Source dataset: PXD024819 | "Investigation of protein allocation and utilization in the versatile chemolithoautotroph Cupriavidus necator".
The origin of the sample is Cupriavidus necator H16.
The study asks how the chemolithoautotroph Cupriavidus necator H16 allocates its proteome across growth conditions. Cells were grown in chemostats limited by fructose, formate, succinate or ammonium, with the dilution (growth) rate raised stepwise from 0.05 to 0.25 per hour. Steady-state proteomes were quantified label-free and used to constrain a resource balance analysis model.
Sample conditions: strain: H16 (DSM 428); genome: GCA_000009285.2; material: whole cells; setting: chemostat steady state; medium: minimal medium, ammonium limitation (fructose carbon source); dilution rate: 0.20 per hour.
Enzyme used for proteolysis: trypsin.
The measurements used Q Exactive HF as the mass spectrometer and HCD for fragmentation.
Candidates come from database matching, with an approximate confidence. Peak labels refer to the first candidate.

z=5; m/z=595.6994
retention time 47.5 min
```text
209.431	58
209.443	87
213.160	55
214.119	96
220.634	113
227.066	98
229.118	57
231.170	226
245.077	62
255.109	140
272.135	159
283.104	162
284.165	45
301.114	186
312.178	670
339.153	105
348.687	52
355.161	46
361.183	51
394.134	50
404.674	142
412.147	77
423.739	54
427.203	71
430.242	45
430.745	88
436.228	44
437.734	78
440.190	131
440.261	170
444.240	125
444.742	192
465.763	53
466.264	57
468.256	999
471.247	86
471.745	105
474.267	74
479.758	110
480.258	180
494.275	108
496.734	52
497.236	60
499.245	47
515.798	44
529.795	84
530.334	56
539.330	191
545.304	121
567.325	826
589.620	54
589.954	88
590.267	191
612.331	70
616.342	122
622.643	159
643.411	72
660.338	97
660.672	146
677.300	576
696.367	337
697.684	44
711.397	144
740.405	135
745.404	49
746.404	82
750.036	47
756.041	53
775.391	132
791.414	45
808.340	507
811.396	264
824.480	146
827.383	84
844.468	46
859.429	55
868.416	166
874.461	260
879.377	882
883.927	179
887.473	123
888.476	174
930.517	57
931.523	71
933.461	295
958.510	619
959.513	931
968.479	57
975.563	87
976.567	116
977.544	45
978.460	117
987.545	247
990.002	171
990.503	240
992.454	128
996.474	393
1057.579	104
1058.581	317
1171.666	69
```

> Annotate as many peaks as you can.
312.178 y2 | 427.203 y3 | 590.267 y4 | 677.300 y5 | 339.153 y5²⁺ | 808.340 y6 | 404.674 y6²⁺ | 879.377 y7 | 440.190 y7²⁺ | 992.454 y8 | 496.734 y8²⁺ | 827.383 y13²⁺ | 883.927 y14²⁺ | 589.620 y14³⁺ | 933.461 y15²⁺ | 622.643 y15³⁺ | 990.002 y16²⁺ | 660.338 y16³⁺ | 272.135 b2 | 468.256 b4 | 567.325 b5 | 284.165 b5²⁺ | 696.367 b6 | 348.687 b6²⁺ | 811.396 b7 | 868.416 b8 | 996.474 b9 | 255.109 b2-NH3 | 978.460 b9-H2O | 440.261 a4 | 539.330 a5 | 968.479 a9 | 213.160 int(IV) | 227.066 int(ED-H2O) | 229.118 int(VE) | 245.077 int(ED) | 301.114 int(DGQ) | 499.245 int(RPMN) | 497.236 y8²⁺+i | 589.954 y14³⁺+i | 660.672 y16³⁺+i | 990.503 y16²⁺+i

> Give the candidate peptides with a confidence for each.
DRPVVEDGQIVIRPMNYLAMSYDHR (very high, 99%)

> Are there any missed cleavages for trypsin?
Zero.

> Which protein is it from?
Dihydrolipoyllysine-residue succinyltransferase component of 2-oxoglutarate dehydrogenase complex (sucB, P52993), residues 364 to 388.

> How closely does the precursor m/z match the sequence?
Theoretical m/z 595.6991; mass error +0.6 ppm.